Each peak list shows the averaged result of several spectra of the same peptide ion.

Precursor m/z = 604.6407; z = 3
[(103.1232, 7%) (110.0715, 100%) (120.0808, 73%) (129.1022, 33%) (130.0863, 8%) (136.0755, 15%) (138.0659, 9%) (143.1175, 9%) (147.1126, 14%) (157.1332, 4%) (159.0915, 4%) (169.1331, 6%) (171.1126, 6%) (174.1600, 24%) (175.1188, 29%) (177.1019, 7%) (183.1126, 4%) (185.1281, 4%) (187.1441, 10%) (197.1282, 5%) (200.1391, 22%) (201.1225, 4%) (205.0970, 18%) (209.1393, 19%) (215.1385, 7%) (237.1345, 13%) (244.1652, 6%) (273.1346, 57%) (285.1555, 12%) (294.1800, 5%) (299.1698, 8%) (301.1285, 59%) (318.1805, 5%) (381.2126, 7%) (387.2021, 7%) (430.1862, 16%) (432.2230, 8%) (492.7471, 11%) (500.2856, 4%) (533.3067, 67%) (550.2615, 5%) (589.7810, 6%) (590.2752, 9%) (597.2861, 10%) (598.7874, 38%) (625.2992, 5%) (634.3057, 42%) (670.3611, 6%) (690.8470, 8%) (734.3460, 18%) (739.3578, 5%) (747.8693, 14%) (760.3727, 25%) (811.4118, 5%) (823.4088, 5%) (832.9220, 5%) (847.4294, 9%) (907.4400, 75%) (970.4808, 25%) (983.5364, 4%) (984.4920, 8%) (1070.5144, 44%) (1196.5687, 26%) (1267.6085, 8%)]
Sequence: FGINIAPDHLHSESFK, almost certain
Modifications: none
Molecular formula: C83H122N22O24
Matched intensity: 48%
Cleavages seen: 14 of 15
From protein: Probable cyclic di-GMP phosphodiesterase PdeN (pdeN, P76446)
Residues: 352-367
Organism: Escherichia coli
Order taken from the database: S12-E13
Peak annotations:
[(103.1232, 7%) [unassigned] (110.0715, 100%) [immonium H] (120.0808, 73%) [immonium F] (129.1022, 33%) [y_1-H2O] (130.0863, 8%) [y_1-NH3] (136.0755, 15%) [unassigned] (138.0659, 9%) [unassigned] (143.1175, 9%) [int(GI-CO)] (147.1126, 14%) [y_1] (157.1332, 4%) [int(IA-CO)] (159.0915, 4%) [unassigned] (169.1331, 6%) [unassigned] (171.1126, 6%) [int(GI)] (174.1600, 24%) [unassigned] (175.1188, 29%) [unassigned] (177.1019, 7%) [a_2] (183.1126, 4%) [unassigned] (185.1281, 4%) [int(IA)] (187.1441, 10%) [unassigned] (197.1282, 5%) [unassigned] (200.1391, 22%) [unassigned] (201.1225, 4%) [unassigned] (205.0970, 18%) [b_2] (209.1393, 19%) [unassigned] (215.1385, 7%) [unassigned] (237.1345, 13%) [unassigned] (244.1652, 6%) [unassigned] (273.1346, 57%) [unassigned] (285.1555, 12%) [int(GIN)] (294.1800, 5%) [y_2] (299.1698, 8%) [int(NIA)] (301.1285, 59%) [unassigned] (318.1805, 5%) [b_3] (381.2126, 7%) [y_3] (387.2021, 7%) [unassigned] (430.1862, 16%) [unassigned] (432.2230, 8%) [b_4] (492.7471, 11%) [y_8 2+] (500.2856, 4%) [unassigned] (533.3067, 67%) [unassigned] (550.2615, 5%) [y_9 2+] (589.7810, 6%) [y_10-H2O 2+] (590.2752, 9%) [y_10-NH3 2+] (597.2861, 10%) [y_5] (598.7874, 38%) [y_10 2+] (625.2992, 5%) [y_11-H2O 2+] (634.3057, 42%) [y_11 2+] (670.3611, 6%) [unassigned] (690.8470, 8%) [y_12 2+] (734.3460, 18%) [y_6] (739.3578, 5%) [y_13-NH3 2+] (747.8693, 14%) [y_13 2+] (760.3727, 25%) [unassigned] (811.4118, 5%) [unassigned] (823.4088, 5%) [unassigned] (832.9220, 5%) [y_15 2+] (847.4294, 9%) [y_7] (907.4400, 75%) [unassigned] (970.4808, 25%) [unassigned] (983.5364, 4%) [unassigned] (984.4920, 8%) [y_8] (1070.5144, 44%) [unassigned] (1196.5687, 26%) [y_10] (1267.6085, 8%) [y_11]]

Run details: This sample is of Escherichia coli origin. Precursor fragmentation: HCD.